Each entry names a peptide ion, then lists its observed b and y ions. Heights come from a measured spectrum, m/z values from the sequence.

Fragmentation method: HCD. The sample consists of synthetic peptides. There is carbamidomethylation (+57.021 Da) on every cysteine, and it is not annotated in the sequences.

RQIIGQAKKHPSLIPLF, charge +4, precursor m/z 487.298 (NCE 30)
1) <166.086, 81> <y1>
2) <279.170, 2> <y2>
3) <376.223, 1> <y3>
4) <398.251, 3> <b3>
5) <448.933, 4> <b12+++>
6) <486.628, 27> <b13+++>
7) <511.335, 2> <b4>
8) <512.325, 2> <b9++>
9) <524.323, 100> <b14+++>
10) <556.674, 57> <b15+++>
11) <568.357, 2> <b5>
12) <580.854, 2> <b10++>
13) <594.368, 15> <b16+++>
14) <629.381, 3> <b11++>
15) <672.897, 1> <b12++>
16) <696.415, 2> <b6>
17) <729.439, 8> <b13++>
18) <767.452, 1> <b7>
19) <785.981, 18> <b14++>
20) <786.476, 20> <y7>
21) <834.507, 2> <b15++>

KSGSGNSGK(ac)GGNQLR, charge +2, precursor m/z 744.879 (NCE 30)
1) <175.119, 57> <y1>
2) <216.134, 14> <b2>
3) <288.203, 11> <y2>
4) <601.281, 17> <b13++>
5) <637.316, 20> <y13++>
6) <644.347, 79> <y6>
7) <680.832, 44> <y14++>
8) <814.453, 33> <y7>
9) <845.411, 21> <b9>
10) <871.474, 76> <y8>
11) <958.506, 87> <y9>
12) <1072.549, 19> <y10>
13) <1129.571, 45> <y11>
14) <1216.603, 21> <y12>
15) <1273.624, 49> <y13>
16) <1314.640, 17> <b14>
17) <1360.656, 100> <y14>

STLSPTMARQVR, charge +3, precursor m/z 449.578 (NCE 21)
1) <189.087, 12> <b2>
2) <389.203, 2> <b4>
3) <479.766, 28> <y8++>
4) <523.282, 55> <y9++>
5) <579.824, 100> <y10++>
6) <630.348, 4> <y11++>

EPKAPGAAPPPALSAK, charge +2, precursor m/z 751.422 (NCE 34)
1) <147.113, 4> <y1>
2) <218.150, 3> <y2>
3) <227.103, 2> <b2>
4) <305.182, 6> <y3>
5) <355.198, 6> <b3>
6) <418.266, 3> <y4>
7) <426.235, 23> <b4>
8) <538.809, 3> <y12++>
9) <574.327, 2> <y13++>
10) <586.356, 8> <y6>
11) <638.375, 1> <y14++>
12) <683.409, 24> <y7>
13) <686.901, 2> <y15++>
14) <722.383, 3> <b8>
15) <780.461, 100> <y8>
16) <851.499, 12> <y9>
17) <922.536, 3> <y10>
18) <979.557, 6> <y11>
19) <1076.610, 57> <y12>
20) <1147.647, 7> <y13>

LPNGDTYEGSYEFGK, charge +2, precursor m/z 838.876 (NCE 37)
1) <147.113, 33> <y1>
2) <204.134, 89> <y2>
3) <211.144, 18> <b2>
4) <325.187, 6> <b3>
5) <351.203, 100> <y3>
6) <382.208, 5> <b4>
7) <480.245, 34> <y4>
8) <497.235, 5> <b5>
9) <643.309, 32> <y5>
10) <730.341, 19> <y6>
11) <782.334, 12> <y14++>
12) <787.362, 61> <y7>
13) <916.405, 43> <y8>
14) <1079.468, 27> <y9>
15) <1180.516, 30> <y10>
16) <1295.543, 8> <y11>
17) <1352.564, 18> <y12>
18) <1466.607, 12> <y13>

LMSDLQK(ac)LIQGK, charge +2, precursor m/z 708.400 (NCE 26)
1) <147.113, 4> <y1>
2) <204.134, 33> <y2>
3) <245.132, 27> <b2>
4) <332.193, 29> <y3>
5) <428.766, 2> <y7++>
6) <445.277, 24> <y4>
7) <447.191, 13> <b4>
8) <485.308, 4> <y8++>
9) <558.361, 21> <y5>
10) <560.275, 4> <b5>
11) <586.338, 10> <y10++>
12) <651.858, 8> <y11++>
13) <688.333, 6> <b6>
14) <728.466, 32> <y6>
15) <856.525, 33> <y7>
16) <858.439, 9> <b7>
17) <969.609, 18> <y8>
18) <971.523, 12> <b8>
19) <1084.607, 25> <b9>
20) <1171.668, 100> <y10>
21) <1212.666, 5> <b10>
22) <1302.709, 8> <y11>

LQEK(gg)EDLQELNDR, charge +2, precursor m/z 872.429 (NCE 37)
1) <175.119, 60> <y1>
2) <242.150, 56> <b2>
3) <290.146, 13> <y2>
4) <371.193, 17> <b3>
5) <404.189, 32> <y3>
6) <517.273, 53> <y4>
7) <646.315, 47> <y5>
8) <774.374, 53> <y6>
9) <857.400, 3> <b6>
10) <887.458, 93> <y7>
11) <970.484, 3> <b7>
12) <1002.485, 74> <y8>
13) <1131.528, 100> <y9>
14) <1373.666, 26> <y10>
15) <1502.708, 34> <y11>

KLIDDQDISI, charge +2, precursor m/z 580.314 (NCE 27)
1) <132.102, 33> <y1>
2) <219.134, 100> <y2>
3) <242.186, 3> <b2>
4) <332.218, 2> <y3>
5) <355.270, 13> <b3>
6) <357.195, 1> <b6++>
7) <414.709, 6> <b7++>
8) <470.297, 6> <b4>
9) <514.767, 19> <b9++>
10) <585.324, 6> <b5>
11) <713.383, 8> <b6>
12) <828.410, 83> <b7>
13) <941.494, 70> <b8>
14) <1028.526, 27> <b9>

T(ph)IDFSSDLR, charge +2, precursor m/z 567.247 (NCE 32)
1) <175.119, 8> <y1>
2) <288.203, 45> <y2>
3) <295.105, 1> <b2>
4) <362.685, 2> <y6++>
5) <403.230, 2> <y3>
6) <410.132, 1> <b3>
7) <490.262, 11> <y4>
8) <577.294, 33> <y5>
9) <724.362, 61> <y6>
10) <839.389, 100> <y7>
11) <952.473, 26> <y8>

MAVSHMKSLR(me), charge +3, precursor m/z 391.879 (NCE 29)
1) <189.135, 20> <y1>
2) <203.085, 12> <b2>
3) <302.219, 7> <y2>
4) <324.697, 3> <y5++>
5) <389.251, 23> <y3>
6) <393.226, 64> <y6++>
7) <436.742, 89> <y7++>
8) <486.276, 50> <y8++>
9) <517.346, 47> <y4>
10) <521.795, 100> <y9++>
11) <526.244, 6> <b5>
12) <648.386, 64> <y5>
13) <785.445, 14> <y6>
14) <872.477, 22> <y7>

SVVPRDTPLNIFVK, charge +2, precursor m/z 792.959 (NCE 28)
1) <147.113, 51> <y1>
2) <187.108, 29> <b2>
3) <246.181, 58> <y2>
4) <286.176, 20> <b3>
5) <393.250, 59> <y3>
6) <483.274, 2> <b9++>
7) <506.334, 15> <y4>
8) <540.296, 100> <b10++>
9) <596.838, 100> <b11++>
10) <620.377, 8> <y5>
11) <650.375, 25> <y11++>
12) <654.357, 18> <b6>
13) <670.372, 39> <b12++>
14) <699.909, 12> <y12++>
15) <719.906, 13> <b13++>
16) <755.405, 14> <b7>
17) <830.513, 9> <y7>
18) <931.561, 9> <y8>
19) <965.541, 23> <b9>
20) <1046.588, 2> <y9>
21) <1079.584, 75> <b10>
22) <1192.668, 63> <b11>
23) <1299.742, 11> <y11>
24) <1339.737, 49> <b12>
25) <1398.810, 2> <y12>
26) <1438.805, 33> <b13>

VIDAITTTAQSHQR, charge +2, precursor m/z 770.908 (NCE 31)
1) <175.119, 4> <y1>
2) <213.160, 13> <b2>
3) <303.178, 5> <y2>
4) <328.187, 34> <b3>
5) <399.224, 55> <b4>
6) <414.210, 1> <y7++>
7) <440.236, 5> <y3>
8) <464.733, 2> <y8++>
9) <512.308, 8> <b5>
10) <515.257, 7> <y9++>
11) <527.268, 11> <y4>
12) <571.799, 6> <y10++>
13) <607.318, 6> <y11++>
14) <613.356, 3> <b6>
15) <655.327, 13> <y5>
16) <664.831, 12> <y12++>
17) <721.373, 4> <y13++>
18) <726.364, 20> <y6>
19) <827.412, 27> <y7>
20) <928.460, 35> <y8>
21) <1029.507, 100> <y9>
22) <1142.591, 21> <y10>
23) <1213.628, 7> <y11>
24) <1328.655, 22> <y12>